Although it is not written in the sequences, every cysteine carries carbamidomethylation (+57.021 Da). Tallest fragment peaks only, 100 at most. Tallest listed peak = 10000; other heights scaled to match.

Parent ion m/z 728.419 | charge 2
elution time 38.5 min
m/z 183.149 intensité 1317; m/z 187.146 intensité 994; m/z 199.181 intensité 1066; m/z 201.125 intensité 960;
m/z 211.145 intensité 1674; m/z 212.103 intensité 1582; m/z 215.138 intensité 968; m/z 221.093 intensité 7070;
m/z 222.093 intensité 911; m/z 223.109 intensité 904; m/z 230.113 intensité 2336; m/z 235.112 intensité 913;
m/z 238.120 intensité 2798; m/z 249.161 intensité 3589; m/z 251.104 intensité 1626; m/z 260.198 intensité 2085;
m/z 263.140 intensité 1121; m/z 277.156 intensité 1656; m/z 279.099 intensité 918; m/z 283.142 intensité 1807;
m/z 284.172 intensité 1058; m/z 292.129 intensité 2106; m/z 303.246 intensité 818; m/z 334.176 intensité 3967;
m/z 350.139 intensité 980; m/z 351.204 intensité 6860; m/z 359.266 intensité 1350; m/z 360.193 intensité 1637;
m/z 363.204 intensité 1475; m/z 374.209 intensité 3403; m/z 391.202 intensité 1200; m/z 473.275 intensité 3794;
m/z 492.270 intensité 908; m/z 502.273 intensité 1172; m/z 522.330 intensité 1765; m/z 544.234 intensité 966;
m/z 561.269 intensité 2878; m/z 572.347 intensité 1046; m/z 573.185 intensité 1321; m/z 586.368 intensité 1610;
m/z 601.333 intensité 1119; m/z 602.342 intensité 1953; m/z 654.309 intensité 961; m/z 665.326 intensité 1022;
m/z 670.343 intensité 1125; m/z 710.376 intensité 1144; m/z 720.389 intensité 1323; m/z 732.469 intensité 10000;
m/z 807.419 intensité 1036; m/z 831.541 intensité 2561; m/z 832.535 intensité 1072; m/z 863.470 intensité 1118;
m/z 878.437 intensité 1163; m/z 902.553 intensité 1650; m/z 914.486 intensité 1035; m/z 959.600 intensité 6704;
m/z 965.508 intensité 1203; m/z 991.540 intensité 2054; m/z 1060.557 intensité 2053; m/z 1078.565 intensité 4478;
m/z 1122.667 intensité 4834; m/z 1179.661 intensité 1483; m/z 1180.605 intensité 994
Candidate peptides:
* YGIYGAVPIYVIK (0.99)
Modifications: none
Chemical formula: C73H110N14O17
Calculated mass: 1454.8173 Da
Intensity explained: 40%
Cleavages seen: 8 of 12
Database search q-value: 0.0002
Measured neutral mass: 1454.823 Da
Order taken from the database: Y1-G2, G5-A6, P8-I9, I12-K13
Marked peaks:
260.198: y_2 +IK
359.266: y_3 +V
522.330: y_4 +Y
732.469: y_6 +PI
831.541: y_7 +V
959.600: y_9 +GA
1122.667: y_10 +Y
221.093: b_2 +YG
334.176: b_3 +I
292.129: internal-YGA
374.209: internal-PIY
391.202: internal-GIYG
473.275: internal-VPIY

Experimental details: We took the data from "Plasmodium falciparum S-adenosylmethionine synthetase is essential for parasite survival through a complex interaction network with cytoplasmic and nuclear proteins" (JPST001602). Sample details: organism: Plasmodium falciparum; strain: NF54; extract: streptavidin pull-down of biotinylated proteins; method: nanoLC-MS/MS Orbitrap Exploris 480 DDA positive mode. Digestion protease: trypsin. The experiment used HCD for fragmentation.